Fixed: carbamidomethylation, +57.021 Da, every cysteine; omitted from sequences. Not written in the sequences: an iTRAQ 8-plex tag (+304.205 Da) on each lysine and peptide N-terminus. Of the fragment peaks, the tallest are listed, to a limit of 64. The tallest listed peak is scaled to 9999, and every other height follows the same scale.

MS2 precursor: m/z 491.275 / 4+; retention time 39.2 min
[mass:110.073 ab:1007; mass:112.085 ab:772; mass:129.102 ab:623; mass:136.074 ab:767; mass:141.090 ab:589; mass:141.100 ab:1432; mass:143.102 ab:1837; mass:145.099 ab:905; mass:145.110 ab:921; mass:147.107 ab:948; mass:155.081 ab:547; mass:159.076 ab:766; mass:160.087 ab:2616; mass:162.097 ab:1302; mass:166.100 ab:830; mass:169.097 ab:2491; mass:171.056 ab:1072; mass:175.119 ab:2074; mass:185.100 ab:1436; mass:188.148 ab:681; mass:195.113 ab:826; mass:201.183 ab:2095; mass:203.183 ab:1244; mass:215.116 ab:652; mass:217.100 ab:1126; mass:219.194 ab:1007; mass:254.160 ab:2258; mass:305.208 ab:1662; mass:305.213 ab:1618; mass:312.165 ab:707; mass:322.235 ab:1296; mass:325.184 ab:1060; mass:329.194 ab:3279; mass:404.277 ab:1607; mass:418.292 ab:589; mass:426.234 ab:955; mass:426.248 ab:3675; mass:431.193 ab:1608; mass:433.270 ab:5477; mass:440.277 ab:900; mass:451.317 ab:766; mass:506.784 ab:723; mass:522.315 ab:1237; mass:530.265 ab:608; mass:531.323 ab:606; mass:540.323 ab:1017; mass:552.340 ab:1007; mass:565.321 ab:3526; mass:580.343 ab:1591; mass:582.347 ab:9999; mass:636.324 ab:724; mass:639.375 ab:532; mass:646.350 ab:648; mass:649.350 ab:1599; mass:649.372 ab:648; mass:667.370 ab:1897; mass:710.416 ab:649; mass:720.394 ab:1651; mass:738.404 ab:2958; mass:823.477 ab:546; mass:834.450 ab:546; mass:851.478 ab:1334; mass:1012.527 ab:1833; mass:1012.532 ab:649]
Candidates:
1. QFSALVPAFDPRPGR | 0.99
Modifications: only the fixed ones; Calculated mass: 1961.0790 Da; Protein's organism: Mus musculus; Observed mass: 1961.071 Da; Order taken from the database: P7-D10, P11-R12, P13-G14
Peak labels: R-NH3 immonium 112.085 | internal PA-CO 141.100 | internal PG 155.081 | internal SA 159.076 | internal PA 169.097 | y1 175.119 | y2-NH3 215.116 | internal PR 254.160 | tag ion 305.213 | y3-NH3 312.165 | y3 329.194 | internal PAFD 431.193 | b1 433.270 | a2 552.340 | y5-NH3 565.321 | b2 580.343 | y5 582.347 | a3 639.375 | b3-H2O 649.350 | b3 667.370 | a4 710.416 | b4-H2O 720.394 | b4 738.404 | b5 851.478 | y9 1012.532

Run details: Species: Mus musculus. The digestion used trypsin. The instrument in this experiment was TripleTOF 5600.